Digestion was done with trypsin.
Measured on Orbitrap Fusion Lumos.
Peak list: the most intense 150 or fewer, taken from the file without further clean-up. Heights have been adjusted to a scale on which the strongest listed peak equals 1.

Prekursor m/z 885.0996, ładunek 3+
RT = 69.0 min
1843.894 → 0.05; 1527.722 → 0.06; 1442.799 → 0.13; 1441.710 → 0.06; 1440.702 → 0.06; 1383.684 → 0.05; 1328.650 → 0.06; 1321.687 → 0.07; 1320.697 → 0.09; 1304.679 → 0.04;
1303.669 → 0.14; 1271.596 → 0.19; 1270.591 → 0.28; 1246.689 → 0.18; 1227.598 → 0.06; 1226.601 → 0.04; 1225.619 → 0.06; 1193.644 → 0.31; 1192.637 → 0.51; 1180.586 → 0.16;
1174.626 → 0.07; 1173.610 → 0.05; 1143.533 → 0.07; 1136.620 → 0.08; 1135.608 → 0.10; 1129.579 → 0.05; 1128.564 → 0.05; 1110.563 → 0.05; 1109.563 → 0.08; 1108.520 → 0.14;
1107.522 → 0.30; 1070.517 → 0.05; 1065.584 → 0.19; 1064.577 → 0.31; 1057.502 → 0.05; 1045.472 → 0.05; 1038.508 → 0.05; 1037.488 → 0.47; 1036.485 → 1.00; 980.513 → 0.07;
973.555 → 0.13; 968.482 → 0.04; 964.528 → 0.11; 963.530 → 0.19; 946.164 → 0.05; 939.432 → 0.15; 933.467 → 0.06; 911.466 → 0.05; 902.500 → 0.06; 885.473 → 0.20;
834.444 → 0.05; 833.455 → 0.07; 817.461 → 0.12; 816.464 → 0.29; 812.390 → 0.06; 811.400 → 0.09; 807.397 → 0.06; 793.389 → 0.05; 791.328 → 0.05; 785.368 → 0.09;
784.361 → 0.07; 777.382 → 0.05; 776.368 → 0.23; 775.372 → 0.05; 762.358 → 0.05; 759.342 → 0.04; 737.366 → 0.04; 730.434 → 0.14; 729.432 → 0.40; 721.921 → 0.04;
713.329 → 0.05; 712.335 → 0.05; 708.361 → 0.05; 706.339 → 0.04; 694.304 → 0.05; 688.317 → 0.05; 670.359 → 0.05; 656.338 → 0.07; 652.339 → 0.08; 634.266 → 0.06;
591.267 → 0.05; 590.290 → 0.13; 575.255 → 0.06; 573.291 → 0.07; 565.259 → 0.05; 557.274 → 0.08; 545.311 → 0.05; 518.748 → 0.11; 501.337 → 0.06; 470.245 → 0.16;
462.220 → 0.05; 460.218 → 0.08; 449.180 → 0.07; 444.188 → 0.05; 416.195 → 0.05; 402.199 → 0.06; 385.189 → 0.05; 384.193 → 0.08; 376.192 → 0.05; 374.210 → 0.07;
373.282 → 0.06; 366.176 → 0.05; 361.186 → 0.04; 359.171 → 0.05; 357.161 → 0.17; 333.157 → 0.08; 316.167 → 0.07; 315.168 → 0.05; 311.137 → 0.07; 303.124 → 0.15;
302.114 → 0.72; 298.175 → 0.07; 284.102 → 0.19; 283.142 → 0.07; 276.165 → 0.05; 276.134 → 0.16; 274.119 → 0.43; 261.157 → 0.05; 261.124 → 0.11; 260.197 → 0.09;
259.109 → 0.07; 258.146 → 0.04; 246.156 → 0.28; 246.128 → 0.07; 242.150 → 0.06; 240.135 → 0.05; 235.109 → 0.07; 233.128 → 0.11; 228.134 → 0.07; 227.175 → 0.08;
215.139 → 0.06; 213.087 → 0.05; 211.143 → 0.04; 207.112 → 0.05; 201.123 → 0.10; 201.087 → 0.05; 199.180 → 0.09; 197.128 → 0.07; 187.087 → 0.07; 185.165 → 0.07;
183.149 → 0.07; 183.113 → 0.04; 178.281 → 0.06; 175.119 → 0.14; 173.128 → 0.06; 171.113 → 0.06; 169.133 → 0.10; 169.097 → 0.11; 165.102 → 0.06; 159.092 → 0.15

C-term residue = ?
Arginine, R.

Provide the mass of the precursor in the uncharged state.
The neutral mass is 2652.277 Da, from (m/z − 1.00728) × 3.

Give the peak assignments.
175.12 [y1]; 246.16 [y2]; 361.19 [y3]; 590.29 [y5]; 776.37 [y6]; 939.43 [y7]; 1036.49 [y8]; 518.75 [y8(2+)]; 1107.52 [y9]; 1440.70 [y12]; 1527.72 [y13]; 402.20 [b5]; 565.26 [b6]; 712.34 [b7]; 811.40 [b8]; 1383.68 [b14]; 759.34 [y6-NH3]; 793.39 [b8-H2O]; 228.13 [internal AGV]; 240.14 [internal SGL-H2O]; 258.15 [internal SGL]; 315.17 [internal SAGV]; 316.17 [internal PAF]; 416.20 [internal WQT]; 460.22 [internal PAFSG]; 159.09 [imm(W)]; 1037.49 [y8+i]; 1108.52 [y9+i]; 1441.71 [y12+i]

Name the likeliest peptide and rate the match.
SSAGVYFVPAFSGLYAPYWQTDAR (prob. 0.99)

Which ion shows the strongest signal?
The ion observed at m/z 1036.485 is y8. It represents the last 8 residues (PYWQTDAR), charge 1+.